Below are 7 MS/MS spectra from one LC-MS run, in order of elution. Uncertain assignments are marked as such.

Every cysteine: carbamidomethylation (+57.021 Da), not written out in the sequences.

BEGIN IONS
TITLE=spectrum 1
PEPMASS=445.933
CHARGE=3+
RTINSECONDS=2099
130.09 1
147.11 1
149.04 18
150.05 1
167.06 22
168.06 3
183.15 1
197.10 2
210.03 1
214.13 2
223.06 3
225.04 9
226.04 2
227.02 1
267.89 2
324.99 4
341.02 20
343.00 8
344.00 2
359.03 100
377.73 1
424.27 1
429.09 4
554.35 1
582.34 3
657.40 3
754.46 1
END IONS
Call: GRPITGPGSRPLK 90%
Modified residues: none
Monoisotopic mass: 1334.7783 Da
Bond coverage: 5 of 12
Organism: Streptococcus pneumoniae
What each peak is: y6 (657.40); b6 (582.34); b2-17 (197.10); b2 (214.13); y1-17 (130.09); y7^2 (377.73); y7 (754.46); y1 (147.11); b4 (424.27)

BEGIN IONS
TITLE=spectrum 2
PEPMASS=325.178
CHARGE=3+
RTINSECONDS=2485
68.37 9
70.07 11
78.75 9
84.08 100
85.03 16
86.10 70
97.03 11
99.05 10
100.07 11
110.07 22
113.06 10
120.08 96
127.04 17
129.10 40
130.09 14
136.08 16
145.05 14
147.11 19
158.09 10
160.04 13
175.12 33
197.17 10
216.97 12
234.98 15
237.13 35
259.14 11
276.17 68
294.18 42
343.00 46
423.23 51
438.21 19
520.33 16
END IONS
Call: VHGSGLFTR 99%
Modified residues: none
Monoisotopic mass: 972.5141 Da
Bond coverage: 5 of 8
Organism: Streptococcus pneumoniae
What each peak is: immonium F (120.08); immonium L/I (86.10); y2 (276.17); y3 (423.23); b2 (237.13); y1 (175.12); immonium H (110.07); b5 (438.21); y2-17 (259.14); y1-17 (158.09)

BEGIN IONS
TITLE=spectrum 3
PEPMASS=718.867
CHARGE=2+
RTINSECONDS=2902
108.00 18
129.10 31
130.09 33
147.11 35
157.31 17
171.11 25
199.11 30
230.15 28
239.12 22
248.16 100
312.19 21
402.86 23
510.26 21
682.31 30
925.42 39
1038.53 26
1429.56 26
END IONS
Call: LSPTIDKGDFDTK 90%
Modified residues: none
Monoisotopic mass: 1435.7195 Da
Bond coverage: 5 of 12
Organism: Streptococcus pneumoniae
What each peak is: y2 (248.16); y8 (925.42); y1 (147.11); y1-17 (130.09); y1-18 (129.10); y6 (682.31); y2-18 (230.15); y4 (510.26)

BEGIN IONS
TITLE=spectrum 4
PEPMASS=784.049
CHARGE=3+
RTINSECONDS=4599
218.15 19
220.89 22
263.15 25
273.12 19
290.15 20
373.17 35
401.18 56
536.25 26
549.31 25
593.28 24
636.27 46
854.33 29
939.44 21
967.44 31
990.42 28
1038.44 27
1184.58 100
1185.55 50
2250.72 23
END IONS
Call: VDSAVYPGYTIPPYYDSMIAK 60% or another sequence or form 40%
What each peak is: y10 (1184.58); internal PPYYD (636.27); b4 (373.17); y5 (549.31); y2 (218.15)

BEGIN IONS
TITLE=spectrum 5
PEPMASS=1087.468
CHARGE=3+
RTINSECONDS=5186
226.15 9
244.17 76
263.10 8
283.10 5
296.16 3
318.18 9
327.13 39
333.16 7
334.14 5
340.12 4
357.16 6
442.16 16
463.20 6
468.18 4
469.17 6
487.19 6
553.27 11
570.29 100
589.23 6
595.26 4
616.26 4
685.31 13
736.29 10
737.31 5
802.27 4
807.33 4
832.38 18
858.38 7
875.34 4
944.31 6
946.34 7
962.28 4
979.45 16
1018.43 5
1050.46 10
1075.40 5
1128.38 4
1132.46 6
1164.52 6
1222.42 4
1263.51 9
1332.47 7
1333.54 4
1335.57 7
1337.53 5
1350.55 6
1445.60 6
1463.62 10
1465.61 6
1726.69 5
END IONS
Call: FGIAGSGMHCNMSLFDAEGNNAFFDPNDPK 90%
Modified residues: only the fixed ones
Monoisotopic mass: 3259.3798 Da
Bond coverage: 14 of 29
Organism: Streptococcus pneumoniae
What each peak is: y5 (570.29); y2 (244.17); internal DPN (327.13); y7 (832.38); y8 (979.45); y6 (685.31); y5-17 (553.27); b14 (1463.62); b12 (1263.51); b3 (318.18); y2-18 (226.15); internal FD (263.10); b9 (858.38); internal NAF (333.16); y12 (1335.57); b14-18 (1445.60); b13 (1350.55); y10 (1164.52); b11 (1132.46); b25-17^2 (1337.53); b10 (1018.43)

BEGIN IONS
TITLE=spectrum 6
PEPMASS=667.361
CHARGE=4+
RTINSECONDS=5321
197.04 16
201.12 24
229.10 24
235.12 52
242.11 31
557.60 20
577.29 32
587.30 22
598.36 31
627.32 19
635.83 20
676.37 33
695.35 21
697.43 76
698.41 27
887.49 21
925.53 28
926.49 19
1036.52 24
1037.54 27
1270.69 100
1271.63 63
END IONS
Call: KNLIEVPMVGTTIPHEVLSEFGGAK 90%
Modified residues: none
Monoisotopic mass: 2665.4149 Da
Bond coverage: 7 of 24
Organism: Streptococcus pneumoniae
What each peak is: b6 (697.43); b5 (598.36); b8 (925.53); y10 (1036.52); y11^2 (587.30); y7 (695.35); y12^2 (635.83); y12-17^2 (627.32)

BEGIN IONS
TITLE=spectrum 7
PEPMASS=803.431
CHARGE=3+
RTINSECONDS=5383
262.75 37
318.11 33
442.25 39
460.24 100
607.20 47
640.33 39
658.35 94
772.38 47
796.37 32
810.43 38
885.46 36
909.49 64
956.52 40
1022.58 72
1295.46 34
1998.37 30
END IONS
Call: IPSAVLNDVIMDAIAINPTPTDK 90%
Modified residues: none
Monoisotopic mass: 2407.2669 Da
Bond coverage: 8 of 22
Organism: Streptococcus pneumoniae
What each peak is: y4 (460.24); y6 (658.35); b10 (1022.58); b9 (909.49); y7 (772.38); y9 (956.52); y6-18 (640.33); b8 (810.43); y8 (885.46)

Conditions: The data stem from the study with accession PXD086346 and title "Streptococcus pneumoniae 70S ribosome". The sample under study is from Streptococcus pneumoniae TIGR4. Experimental condition: strain: TIGR4; material: purified 70S ribosome; extract: in-gel trypsin digest, three gel slices. The proteins were cleaved with trypsin. What were the spectra measured on? Q Exactive HF.